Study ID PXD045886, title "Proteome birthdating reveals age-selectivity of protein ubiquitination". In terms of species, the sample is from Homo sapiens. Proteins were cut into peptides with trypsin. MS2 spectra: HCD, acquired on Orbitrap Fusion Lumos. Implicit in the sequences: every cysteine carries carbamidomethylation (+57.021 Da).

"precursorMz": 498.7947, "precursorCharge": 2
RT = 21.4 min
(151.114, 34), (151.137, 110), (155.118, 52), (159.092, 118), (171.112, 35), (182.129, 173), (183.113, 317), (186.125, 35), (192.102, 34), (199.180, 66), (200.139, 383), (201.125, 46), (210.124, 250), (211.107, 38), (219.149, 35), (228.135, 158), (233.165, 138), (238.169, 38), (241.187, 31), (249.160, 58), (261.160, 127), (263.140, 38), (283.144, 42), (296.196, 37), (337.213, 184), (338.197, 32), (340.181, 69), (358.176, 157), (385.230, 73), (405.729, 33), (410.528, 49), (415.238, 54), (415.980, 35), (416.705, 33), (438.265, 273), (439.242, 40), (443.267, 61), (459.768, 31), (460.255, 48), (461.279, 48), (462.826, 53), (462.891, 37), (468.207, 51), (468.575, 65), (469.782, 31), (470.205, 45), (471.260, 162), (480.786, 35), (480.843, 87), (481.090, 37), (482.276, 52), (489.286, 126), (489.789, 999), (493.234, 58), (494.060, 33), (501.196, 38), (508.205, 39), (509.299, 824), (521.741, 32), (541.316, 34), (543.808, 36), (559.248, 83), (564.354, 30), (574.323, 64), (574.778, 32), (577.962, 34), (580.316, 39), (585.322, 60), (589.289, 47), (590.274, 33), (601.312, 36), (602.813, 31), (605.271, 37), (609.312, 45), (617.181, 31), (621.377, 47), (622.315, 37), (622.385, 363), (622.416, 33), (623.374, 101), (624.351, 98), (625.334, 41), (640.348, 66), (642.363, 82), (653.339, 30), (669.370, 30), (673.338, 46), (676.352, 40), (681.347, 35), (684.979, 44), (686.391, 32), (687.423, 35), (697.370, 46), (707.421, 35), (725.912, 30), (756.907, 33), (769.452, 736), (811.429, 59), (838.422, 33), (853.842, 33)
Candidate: QVFLATWK[Label:2H(4)], probability 0.99
Matched intensity: 56%
Bond coverage: 6 of 7
Protein's organism: Homo sapiens
Stretches of unproven order: Q1-V2
Peaks accounted for:
489.789 precursor-H2O(2+)
509.299 y4
769.452 y6
200.139 a2
622.385 y5
438.265 y3
210.124 b2-H2O
337.213 y2
471.260 b4-NH3
228.135 b2
358.176 b3-NH3
233.165 int. FL-CO
261.160 int. FL
159.092 W immonium
151.137 y1
642.363 b6-H2O
385.230 y6(2+)
211.107 b2-NH3
541.316 b5-H2O